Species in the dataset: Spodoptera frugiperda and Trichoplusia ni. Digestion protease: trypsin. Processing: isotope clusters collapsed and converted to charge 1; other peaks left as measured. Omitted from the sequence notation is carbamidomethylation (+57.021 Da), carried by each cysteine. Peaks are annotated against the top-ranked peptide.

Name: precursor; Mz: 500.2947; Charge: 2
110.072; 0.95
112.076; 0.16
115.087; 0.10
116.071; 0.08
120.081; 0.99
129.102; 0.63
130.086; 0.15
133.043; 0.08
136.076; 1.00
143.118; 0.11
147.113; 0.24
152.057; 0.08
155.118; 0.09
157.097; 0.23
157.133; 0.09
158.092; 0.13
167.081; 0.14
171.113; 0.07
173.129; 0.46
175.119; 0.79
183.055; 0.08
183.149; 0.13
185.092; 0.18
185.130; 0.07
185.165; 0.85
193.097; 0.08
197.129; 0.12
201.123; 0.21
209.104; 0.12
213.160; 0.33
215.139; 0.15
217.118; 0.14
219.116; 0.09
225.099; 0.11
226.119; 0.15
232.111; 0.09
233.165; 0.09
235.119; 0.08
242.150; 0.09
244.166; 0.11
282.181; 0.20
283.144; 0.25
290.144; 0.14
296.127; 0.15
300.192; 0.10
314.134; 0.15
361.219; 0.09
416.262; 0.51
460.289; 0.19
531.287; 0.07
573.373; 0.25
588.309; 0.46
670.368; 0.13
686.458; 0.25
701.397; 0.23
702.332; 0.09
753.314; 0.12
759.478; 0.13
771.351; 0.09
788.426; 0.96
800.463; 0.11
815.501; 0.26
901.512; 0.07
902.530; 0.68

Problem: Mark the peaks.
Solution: 157.10 = a2, 158.09 = y1-17, 167.08 = b2-18, 175.12 = y1, 185.09 = b2, 282.18 = int LVS-18, 296.13 = b3-18, 300.19 = int LVS, 314.13 = b3, 361.22 = y3, 460.29 = y4, 573.37 = y5, 686.46 = y6, 815.50 = y7, 902.53 = y8

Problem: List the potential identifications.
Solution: PSELLVSVR - secure

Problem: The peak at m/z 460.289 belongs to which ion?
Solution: m/z 460.289 represents y4, namely the last 4 residues (VSVR), charge 1+.

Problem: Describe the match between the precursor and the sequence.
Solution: The calculated m/z comes out at 500.2953, for an error of -1.2 ppm.

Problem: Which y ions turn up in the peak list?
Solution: y1, y3, y4, y5, y6, y7 and y8.

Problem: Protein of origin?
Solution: SFRICE_008954 (SFRICE_008954, A0A2H1VZQ4, Spodoptera frugiperda), residues 739 to 747 (shared; other genes: 2).